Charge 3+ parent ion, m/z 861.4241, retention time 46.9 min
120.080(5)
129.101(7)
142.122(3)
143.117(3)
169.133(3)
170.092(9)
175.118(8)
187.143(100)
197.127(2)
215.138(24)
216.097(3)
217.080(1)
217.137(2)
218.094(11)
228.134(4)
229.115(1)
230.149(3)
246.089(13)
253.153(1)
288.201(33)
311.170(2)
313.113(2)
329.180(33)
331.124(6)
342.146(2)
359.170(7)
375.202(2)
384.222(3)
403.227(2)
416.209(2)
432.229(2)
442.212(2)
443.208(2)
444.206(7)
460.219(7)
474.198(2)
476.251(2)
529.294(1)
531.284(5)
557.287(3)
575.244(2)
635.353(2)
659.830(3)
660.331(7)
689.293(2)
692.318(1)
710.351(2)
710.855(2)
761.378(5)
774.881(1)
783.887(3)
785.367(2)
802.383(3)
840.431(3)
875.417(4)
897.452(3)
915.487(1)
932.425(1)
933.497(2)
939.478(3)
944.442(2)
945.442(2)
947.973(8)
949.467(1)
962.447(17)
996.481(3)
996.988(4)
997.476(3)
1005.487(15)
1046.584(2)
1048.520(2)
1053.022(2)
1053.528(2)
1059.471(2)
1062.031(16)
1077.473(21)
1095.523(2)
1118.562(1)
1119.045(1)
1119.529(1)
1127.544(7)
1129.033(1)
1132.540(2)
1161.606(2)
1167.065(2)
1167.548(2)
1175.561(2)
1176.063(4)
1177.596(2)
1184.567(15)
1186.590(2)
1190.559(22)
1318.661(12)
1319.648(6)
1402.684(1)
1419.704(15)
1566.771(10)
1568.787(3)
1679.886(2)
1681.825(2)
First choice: TINMIDTNLFTKLDSNTEQDIR
ID confidence: very high
Not ruled out: nothing close
Error: -7.3 ppm; Explained intensity: 83%; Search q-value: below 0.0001; Neutral mass: 2581.250 Da
Identified fragments:
ion	m/z
y1	175.118
y2	288.201
y3	403.227
y4	531.284
y5	660.331
y6	761.378
y7	875.417
y8	962.447
y9	1077.473
y10	1190.559
y11	1318.661
y11 2+	659.830
y12	1419.704
y12 2+	710.351
y13	1566.771
y13 2+	783.887
y14 2+	840.431
y15 2+	897.452
y16 2+	947.973
y17 2+	1005.487
y18 2+	1062.031
y19 2+	1127.544
y20 2+	1184.567
b2	215.138
b3	329.180
b4	460.219
y8-H2O	944.442
y9-H2O	1059.471
y12-NH3	1402.684
y13-H2O 2+	774.881
y17-H2O 2+	996.481
y18-H2O 2+	1053.022
y19-NH3 2+	1119.045
y20-H2O 2+	1175.561
y20-NH3 2+	1176.063
b2-H2O	197.127
b3-H2O	311.170
b4-H2O	442.212
a2	187.143
internal TN	216.097
internal DT	217.080
internal NM-CO	218.094
internal IN	228.134
internal ID	229.115
internal TK	230.149
internal NM	246.089
internal DTN-H2O	313.113
internal DTN	331.124
internal INM	359.170
internal NLF	375.202
internal IDTN	444.206
internal NMID	474.198
internal TNLF	476.251
immonium F	120.080
y12 2+ iso1	710.855
y17-H2O 2+ iso1	996.988
y18-H2O 2+ iso1	1053.528

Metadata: Proteolysis was carried out with trypsin. The measurements used Orbitrap Exploris 480 as the mass spectrometer and HCD for fragmentation.